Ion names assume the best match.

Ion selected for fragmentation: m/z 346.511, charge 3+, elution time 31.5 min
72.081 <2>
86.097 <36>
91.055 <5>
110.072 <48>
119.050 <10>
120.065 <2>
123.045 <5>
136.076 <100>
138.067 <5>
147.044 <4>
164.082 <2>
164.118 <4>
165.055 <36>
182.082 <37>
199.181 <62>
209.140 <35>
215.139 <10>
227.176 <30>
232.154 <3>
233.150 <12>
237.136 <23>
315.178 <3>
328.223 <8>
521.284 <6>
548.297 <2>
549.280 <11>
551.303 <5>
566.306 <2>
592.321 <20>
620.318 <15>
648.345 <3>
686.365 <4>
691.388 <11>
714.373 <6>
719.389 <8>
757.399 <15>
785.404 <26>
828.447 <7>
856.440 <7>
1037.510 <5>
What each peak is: 72.08 Imm-V, 110.07 Imm-H, 136.08 Imm-Y, 182.08 y1, 209.14 a2, 237.14 b2, 315.18 int TGR, 551.30 b5, 714.37 b6, 785.40 b7, 828.45 a8, 856.44 b8, 1037.51 prec
Assignment: HVTGRYAAY, near certain, 99%
Molecular formula: C47H68N14O13
Theoretical neutral mass: 1036.5090 Da
Intensity explained: 48%
Backbone bonds with an ion: 5 of 8
Stretches of unproven order: H1-V2, T3-R5

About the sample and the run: This sample is of Homo sapiens origin. Sample details: extract: MHC class I immunoprecipitated peptides. Undigested sample; no protease applied. Instrument for these spectra: orbitrap.